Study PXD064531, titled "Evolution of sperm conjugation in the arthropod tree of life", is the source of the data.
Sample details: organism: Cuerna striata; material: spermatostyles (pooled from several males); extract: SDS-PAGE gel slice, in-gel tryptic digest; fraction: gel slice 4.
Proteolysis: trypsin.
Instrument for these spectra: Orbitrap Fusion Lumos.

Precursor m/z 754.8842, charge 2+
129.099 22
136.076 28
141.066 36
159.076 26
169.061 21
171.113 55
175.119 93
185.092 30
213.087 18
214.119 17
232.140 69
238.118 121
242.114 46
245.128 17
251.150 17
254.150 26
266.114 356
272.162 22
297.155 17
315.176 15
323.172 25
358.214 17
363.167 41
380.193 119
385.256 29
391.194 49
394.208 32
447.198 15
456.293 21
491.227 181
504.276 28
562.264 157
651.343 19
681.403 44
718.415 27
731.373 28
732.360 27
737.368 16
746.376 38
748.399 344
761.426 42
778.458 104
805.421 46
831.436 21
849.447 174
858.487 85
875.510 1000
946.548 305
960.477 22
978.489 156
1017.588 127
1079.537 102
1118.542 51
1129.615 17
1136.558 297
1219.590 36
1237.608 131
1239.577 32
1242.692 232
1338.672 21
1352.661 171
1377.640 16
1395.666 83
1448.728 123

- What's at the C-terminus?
  Arginine, written R.

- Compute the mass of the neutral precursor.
  The m/z less the proton mass (1.00728), all multiplied by 2, is 1507.754 Da.

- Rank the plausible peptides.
  IGTTGTETPFLSER (0.99)

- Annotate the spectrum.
  y(1) 175.119; y(3) 391.194; y(4) 504.276; y(5) 651.343; y(6) 748.399; y(7) 849.447; y(8) 978.489; y(9) 1079.537; y(10) 1136.558; y(11) 1237.608; y(13) 1395.666; b(2) 171.113; b(3) 272.162; y(6)-NH3 731.373; y(7)-H2O 831.436; y(8)-H2O 960.477; y(10)-H2O 1118.542; y(11)-H2O 1219.590; b(3)-H2O 254.150; parent-NH3++ 746.376; internal-PFL 358.214

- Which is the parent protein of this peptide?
  UBA domain-containing protein (g.10277, A0A1B6G4I0, Cuerna arida), residues 335 to 348; the same sequence is also encoded elsewhere (other genes: 3).